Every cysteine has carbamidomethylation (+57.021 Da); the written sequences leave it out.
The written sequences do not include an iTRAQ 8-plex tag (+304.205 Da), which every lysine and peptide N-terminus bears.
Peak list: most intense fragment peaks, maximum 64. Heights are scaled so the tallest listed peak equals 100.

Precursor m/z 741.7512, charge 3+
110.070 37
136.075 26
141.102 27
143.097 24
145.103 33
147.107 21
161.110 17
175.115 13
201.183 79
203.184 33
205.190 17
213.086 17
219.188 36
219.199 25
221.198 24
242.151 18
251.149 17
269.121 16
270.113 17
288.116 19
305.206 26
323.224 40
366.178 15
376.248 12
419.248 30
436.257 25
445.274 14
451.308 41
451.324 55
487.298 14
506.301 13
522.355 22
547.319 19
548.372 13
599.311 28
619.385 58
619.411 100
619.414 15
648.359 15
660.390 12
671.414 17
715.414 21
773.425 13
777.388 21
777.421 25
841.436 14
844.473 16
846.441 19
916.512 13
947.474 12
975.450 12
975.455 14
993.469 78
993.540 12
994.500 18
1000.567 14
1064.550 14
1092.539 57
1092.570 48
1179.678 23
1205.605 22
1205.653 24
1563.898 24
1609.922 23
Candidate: NQTESEVIQGTLPAK - firm, 99%
Observed mass: 2222.232 Da
Fragment matches: y1 = 451.324, y2 = 522.355, y3 = 619.411, b1 = 419.248, b2 = 547.319, b3 = 648.359, b6 = 993.469, b7 = 1092.539, b8 = 1205.653, y10-H2O++ = 671.414, y11-NH3++ = 715.414, b5-H2O = 846.441, b6-H2O = 975.455, a7 = 1064.550

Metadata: Source species: Arachis hypogaea. Recorded for this sample: run type: fraction series; material: shell; extract: high-pH reversed-phase peptide fraction; itraq channels: mixed treatment conditions. Proteins were digested with trypsin. Spectrometer: TripleTOF 5600.